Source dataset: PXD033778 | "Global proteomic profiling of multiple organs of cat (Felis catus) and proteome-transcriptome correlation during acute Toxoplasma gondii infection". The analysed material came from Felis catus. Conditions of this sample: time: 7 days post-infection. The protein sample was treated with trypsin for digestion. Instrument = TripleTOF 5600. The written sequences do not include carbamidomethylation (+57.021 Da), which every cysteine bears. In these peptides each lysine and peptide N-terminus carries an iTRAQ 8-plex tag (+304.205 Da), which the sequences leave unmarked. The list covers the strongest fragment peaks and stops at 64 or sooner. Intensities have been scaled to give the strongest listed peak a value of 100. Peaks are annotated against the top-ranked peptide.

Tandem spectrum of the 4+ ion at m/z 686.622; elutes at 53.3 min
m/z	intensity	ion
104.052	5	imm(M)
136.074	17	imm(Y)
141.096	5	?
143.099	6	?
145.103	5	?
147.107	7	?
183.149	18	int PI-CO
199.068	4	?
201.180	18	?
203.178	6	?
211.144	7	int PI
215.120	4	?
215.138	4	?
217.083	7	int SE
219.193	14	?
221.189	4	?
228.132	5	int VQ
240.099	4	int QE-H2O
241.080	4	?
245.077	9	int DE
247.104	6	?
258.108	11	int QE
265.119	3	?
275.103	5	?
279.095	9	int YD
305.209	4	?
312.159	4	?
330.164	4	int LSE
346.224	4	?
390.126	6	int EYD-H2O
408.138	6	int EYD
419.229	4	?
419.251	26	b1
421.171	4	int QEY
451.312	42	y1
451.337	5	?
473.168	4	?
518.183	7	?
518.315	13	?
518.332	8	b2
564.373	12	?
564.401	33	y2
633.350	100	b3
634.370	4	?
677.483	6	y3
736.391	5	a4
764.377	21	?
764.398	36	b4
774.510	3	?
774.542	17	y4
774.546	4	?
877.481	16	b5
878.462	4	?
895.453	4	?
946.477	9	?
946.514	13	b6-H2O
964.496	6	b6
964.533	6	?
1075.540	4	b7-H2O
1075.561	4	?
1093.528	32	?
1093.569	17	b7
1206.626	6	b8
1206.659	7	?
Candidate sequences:
1. NVDMLSELVQEYDEPILK (prob. 99%)
Elemental formula: C108[13C]14H199N27[15N]2O39S; Matched intensity: 64%; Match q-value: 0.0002; Protein match: Nucleosome assembly protein 1 like 4 (NAP1L4, A0ABI7W9H2); Organism: Felis catus